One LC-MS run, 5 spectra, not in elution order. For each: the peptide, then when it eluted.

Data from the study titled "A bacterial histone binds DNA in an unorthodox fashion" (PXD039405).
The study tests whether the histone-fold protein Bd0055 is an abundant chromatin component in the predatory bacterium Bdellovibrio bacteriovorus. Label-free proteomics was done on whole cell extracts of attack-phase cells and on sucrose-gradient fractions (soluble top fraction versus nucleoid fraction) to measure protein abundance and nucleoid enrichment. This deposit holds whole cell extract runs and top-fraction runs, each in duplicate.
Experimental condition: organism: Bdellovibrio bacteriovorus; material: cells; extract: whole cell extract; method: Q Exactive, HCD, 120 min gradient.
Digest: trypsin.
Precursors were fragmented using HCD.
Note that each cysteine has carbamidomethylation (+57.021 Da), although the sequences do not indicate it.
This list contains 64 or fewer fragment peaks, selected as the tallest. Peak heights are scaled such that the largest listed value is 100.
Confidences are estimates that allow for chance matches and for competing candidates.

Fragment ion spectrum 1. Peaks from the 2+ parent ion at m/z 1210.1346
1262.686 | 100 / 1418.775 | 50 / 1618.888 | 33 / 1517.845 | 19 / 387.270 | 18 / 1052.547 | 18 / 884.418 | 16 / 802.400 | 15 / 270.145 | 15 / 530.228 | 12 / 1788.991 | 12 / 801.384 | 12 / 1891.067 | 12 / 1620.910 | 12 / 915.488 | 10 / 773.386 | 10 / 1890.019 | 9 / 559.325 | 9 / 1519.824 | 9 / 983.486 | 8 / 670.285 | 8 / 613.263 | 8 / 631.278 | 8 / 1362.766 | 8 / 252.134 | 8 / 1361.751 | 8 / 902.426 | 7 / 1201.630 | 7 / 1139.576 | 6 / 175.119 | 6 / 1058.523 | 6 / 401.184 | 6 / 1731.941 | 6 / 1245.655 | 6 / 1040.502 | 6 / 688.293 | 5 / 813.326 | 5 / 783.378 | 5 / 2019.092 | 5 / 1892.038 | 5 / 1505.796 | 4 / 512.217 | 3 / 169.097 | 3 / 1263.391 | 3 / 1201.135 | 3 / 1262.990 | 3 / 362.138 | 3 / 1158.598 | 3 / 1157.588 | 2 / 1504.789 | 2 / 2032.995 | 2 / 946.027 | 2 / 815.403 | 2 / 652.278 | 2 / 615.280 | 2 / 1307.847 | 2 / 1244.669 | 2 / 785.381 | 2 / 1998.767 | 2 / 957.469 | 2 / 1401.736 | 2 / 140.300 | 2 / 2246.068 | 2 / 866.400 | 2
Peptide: PATMETGLTVGVPLHINEGDVLR
Confidence in the match: almost certain, 99%
Interpreted peaks: 169.097 [b2] | 175.119 [y1] | 252.134 [b3-H2O] | 270.145 [b3] | 362.138 [int. TME] | 387.270 [y3] | 401.184 [b4] | 512.217 [b5-H2O] | 530.228 [b5] | 559.325 [y5] | 613.263 [b6-H2O] | 631.278 [b6] | 670.285 [b7-H2O] | 688.293 [b7] | 773.386 [a8] | 783.378 [b8-H2O] | 785.381 [y7-NH3] | 801.384 [b8] | 802.400 [y7] | 884.418 [b9-H2O] | 902.426 [b9] | 915.488 [y8] | 983.486 [b10-H2O] | 1040.502 [b11-H2O] | 1052.547 [y9] | 1058.523 [b11] | 1139.576 [b12-H2O] | 1157.588 [b12] | 1158.598 [b12 isotope] | 1201.135 [precursor-H2O²⁺] | 1201.630 [precursor-NH3²⁺] | 1244.669 [y11-H2O] | 1245.655 [y11-NH3] | 1262.686 [y11] | 1361.751 [y12] | 1401.736 [y13-NH3] | 1418.775 [y13] | 1504.789 [b15] | 1505.796 [b15 isotope] | 1517.845 [y14] | 1618.888 [y15] | 1788.991 [y17] | 1890.019 [y18] | 2019.092 [y19] | 2032.995 [b20]
Retention time: 121.5 min

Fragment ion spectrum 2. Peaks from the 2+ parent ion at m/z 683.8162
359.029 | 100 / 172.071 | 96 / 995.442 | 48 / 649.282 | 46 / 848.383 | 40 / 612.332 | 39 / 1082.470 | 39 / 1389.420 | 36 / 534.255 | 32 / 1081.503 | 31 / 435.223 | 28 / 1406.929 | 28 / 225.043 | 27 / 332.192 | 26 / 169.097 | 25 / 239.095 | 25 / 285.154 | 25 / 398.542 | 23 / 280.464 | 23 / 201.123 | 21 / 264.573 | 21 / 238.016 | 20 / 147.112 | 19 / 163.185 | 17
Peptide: GNLSFAQN[+0.9840]SDGQK
Confidence in the match: almost certain, 98%
Interpreted peaks: 147.112 [y1] | 172.071 [b2] | 201.123 [int. LS] | 285.154 [b3] | 332.192 [y3] | 534.255 [y5] | 649.282 [y6] | 848.383 [y8] | 995.442 [y9] | 1082.470 [y10]
Retention time: 62.7 min

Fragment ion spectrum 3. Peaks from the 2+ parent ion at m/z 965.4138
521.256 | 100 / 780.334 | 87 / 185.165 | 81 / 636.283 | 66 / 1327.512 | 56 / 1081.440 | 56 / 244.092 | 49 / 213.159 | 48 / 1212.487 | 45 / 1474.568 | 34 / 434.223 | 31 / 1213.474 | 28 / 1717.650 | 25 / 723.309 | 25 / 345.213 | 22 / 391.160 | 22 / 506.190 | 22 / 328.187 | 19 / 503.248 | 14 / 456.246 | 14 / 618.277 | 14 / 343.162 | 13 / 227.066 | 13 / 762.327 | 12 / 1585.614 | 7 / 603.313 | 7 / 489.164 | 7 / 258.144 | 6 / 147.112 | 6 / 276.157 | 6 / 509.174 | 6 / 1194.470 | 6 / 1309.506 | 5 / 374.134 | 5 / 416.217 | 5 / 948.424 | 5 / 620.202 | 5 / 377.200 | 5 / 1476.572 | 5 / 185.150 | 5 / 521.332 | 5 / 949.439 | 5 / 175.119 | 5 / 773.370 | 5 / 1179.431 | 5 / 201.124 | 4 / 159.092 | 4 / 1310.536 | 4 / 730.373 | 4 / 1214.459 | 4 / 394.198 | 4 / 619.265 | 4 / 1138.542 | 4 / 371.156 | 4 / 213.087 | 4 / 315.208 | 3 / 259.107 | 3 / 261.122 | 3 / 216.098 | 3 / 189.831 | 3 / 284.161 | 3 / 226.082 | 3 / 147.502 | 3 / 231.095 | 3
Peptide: LVDQFDMDWGSN[+0.9840]SGTEK
Confidence in the match: almost certain, 99%
Interpreted peaks: 147.112 [y1] | 159.092 [W immonium] | 185.165 [a2] | 213.159 [b2] | 216.098 [int. DQ-CO] | 244.092 [int. DQ] | 258.144 [y2-H2O] | 276.157 [y2] | 328.187 [b3] | 343.162 [int. VDQ] | 377.200 [y3] | 391.160 [int. DQF] | 416.217 [y4-H2O] | 434.223 [y4] | 456.246 [b4] | 503.248 [y5-H2O] | 506.190 [int. DQFD] | 521.256 [y5] | 603.313 [b5] | 618.277 [y6-H2O] | 619.265 [y6-NH3] | 636.283 [y6] | 723.309 [y7] | 762.327 [y8-H2O] | 780.334 [y8] | 948.424 [y9-H2O] | 1081.440 [y10] | 1194.470 [y11-H2O] | 1212.487 [y11] | 1309.506 [y12-H2O] | 1327.512 [y12] | 1474.568 [y13] | 1585.614 [y14-NH3] | 1717.650 [y15]
Retention time: 123.2 min

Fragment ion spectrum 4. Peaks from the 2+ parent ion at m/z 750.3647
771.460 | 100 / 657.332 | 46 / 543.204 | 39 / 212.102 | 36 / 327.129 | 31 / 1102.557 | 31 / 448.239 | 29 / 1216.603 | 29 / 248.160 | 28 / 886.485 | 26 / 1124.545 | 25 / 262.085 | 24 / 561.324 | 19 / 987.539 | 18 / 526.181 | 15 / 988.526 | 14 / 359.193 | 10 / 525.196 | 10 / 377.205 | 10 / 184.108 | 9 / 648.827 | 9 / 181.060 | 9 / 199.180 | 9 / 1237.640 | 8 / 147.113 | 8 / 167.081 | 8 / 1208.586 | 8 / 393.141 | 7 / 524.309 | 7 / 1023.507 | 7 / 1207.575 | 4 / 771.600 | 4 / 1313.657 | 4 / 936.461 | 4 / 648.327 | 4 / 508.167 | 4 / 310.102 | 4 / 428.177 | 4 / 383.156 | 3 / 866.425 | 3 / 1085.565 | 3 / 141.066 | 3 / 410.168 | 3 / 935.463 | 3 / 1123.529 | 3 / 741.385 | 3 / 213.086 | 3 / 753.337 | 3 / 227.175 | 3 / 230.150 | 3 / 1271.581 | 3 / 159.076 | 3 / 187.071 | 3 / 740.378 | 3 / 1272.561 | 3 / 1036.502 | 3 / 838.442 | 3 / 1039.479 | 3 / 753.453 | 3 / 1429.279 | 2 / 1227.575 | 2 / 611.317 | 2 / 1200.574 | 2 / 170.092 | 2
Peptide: ADPNDTDPLLAETK
Confidence in the match: almost certain, 99%
Interpreted peaks: 147.113 [y1] | 159.076 [a2] | 184.108 [int. PN-CO] | 187.071 [b2] | 199.180 [int. LL-CO] | 212.102 [int. PN] | 213.086 [int. DP] | 227.175 [int. LL] | 230.150 [y2-H2O] | 248.160 [y2] | 327.129 [int. DPN] | 359.193 [y3-H2O] | 377.205 [y3] | 428.177 [int. PNDT] | 448.239 [y4] | 524.309 [int. PLLAE] | 543.204 [int. PNDTD] | 561.324 [y5] | 648.327 [y12-H2O²⁺] | 657.332 [y12²⁺] | 753.453 [y7-H2O] | 771.460 [y7] | 886.485 [y8] | 987.539 [y9] | 1102.557 [y10] | 1123.529 [b11] | 1216.603 [y11] | 1313.657 [y12]
Retention time: 86.9 min

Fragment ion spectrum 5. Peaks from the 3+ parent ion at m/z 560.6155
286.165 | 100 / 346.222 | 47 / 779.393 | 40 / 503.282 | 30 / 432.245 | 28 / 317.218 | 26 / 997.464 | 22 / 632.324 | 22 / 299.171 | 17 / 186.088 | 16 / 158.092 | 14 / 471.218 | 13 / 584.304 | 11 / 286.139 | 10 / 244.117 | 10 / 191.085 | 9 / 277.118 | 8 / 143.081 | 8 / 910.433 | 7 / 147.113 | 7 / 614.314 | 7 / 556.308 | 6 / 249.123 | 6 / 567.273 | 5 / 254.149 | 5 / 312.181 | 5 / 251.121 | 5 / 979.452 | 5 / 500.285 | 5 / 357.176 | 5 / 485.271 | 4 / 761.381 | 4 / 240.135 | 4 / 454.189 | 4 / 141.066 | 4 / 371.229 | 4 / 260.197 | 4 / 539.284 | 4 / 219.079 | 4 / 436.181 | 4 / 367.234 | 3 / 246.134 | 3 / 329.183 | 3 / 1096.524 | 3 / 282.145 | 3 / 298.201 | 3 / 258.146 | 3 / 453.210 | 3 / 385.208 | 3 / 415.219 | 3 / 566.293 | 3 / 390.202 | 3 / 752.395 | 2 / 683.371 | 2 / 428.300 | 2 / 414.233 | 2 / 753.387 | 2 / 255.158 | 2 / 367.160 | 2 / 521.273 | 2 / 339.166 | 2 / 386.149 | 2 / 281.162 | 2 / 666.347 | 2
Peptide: NAIGDIVSMFEAN[+0.9840]GLK
Confidence in the match: almost certain, 99%
Interpreted peaks: 147.113 [y1] | 158.092 [a2] | 186.088 [b2] | 191.085 [int. SM-CO] | 219.079 [int. SM] | 249.123 [int. FE-CO] | 260.197 [y2] | 277.118 [int. FE] | 281.162 [b3-H2O] | 282.145 [b3-NH3] | 286.139 [int. IGD] | 299.171 [b3] | 317.218 [y3] | 339.166 [b4-NH3] | 357.176 [int. AIGD] | 385.208 [int. GDIV] | 390.202 [y7²⁺] | 414.233 [y4-H2O] | 415.219 [y4-NH3] | 432.245 [y4] | 453.210 [b5-H2O] | 454.189 [b5-NH3] | 471.218 [b5] | 503.282 [y5] | 556.308 [a6] | 566.293 [b6-H2O] | 567.273 [b6-NH3] | 584.304 [b6] | 614.314 [y6-H2O] | 632.324 [y6] | 666.347 [b7-NH3] | 683.371 [b7] | 752.395 [b8-H2O] | 761.381 [y7-H2O] | 779.393 [y7] | 910.433 [y8] | 979.452 [y9-H2O] | 997.464 [y9] | 1096.524 [y10]
Retention time: 141.4 min